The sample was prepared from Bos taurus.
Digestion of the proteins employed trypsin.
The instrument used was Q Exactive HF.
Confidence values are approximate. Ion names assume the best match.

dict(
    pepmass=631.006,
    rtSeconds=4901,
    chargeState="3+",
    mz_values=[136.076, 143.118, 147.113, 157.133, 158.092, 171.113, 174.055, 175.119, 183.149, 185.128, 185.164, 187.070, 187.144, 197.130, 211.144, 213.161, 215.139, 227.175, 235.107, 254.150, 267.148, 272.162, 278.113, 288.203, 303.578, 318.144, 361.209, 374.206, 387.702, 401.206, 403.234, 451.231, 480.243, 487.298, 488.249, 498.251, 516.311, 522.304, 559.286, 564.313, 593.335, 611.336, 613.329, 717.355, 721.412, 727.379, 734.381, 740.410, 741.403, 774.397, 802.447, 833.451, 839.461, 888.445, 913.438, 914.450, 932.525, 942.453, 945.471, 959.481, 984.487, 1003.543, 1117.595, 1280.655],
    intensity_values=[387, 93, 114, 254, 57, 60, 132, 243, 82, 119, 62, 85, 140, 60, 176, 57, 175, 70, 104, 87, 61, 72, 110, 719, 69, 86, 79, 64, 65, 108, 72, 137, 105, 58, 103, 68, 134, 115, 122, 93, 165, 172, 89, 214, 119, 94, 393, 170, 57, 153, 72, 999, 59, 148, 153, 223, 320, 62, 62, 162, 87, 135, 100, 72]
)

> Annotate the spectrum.
175.119 → y(1) +R
288.203 → y(2) +L
403.234 → y(3) +D
516.311 → y(4) +L
734.381 → y(5) +W[Dioxidation]
833.451 → y(6) +V
932.525 → y(7) +V
1003.543 → y(8) +A
1117.595 → y(9) +N
1280.655 → y(10) +Y
215.139 → b(2) +LT
272.162 → b(3) +G
401.206 → b(4) +E
498.251 → b(5) +P
611.336 → b(6) +L
774.397 → b(7) +Y
888.445 → b(8) +N
959.481 → b(9) +A
158.092 → y(1)-NH3
717.355 → y(5)-NH3
197.130 → b(2)-H2O
254.150 → b(3)-H2O
480.243 → b(5)-H2O
593.335 → b(6)-H2O
942.453 → b(9)-NH3
187.144 → a(2)
143.118 → internal AV-CO
171.113 → internal AV
183.149 → internal PL-CO
187.070 → internal GE
211.144 → internal PL
278.113 → internal YN
318.144 → internal VW[Dioxidation]
374.206 → internal PLY
488.249 → internal PLYN
559.286 → internal PLYNA
136.076 → immonium Y

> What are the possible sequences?
* LTGEPLYNAVVW[Dioxidation]LDLR: 90%

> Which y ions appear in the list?
y1, y2, y3, y4, y5, y6, y7, y8, y9 and y10.

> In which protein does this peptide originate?
Glycerol kinase (GK, Q0IID9), residues 103 to 118 (shared; other genes: 1).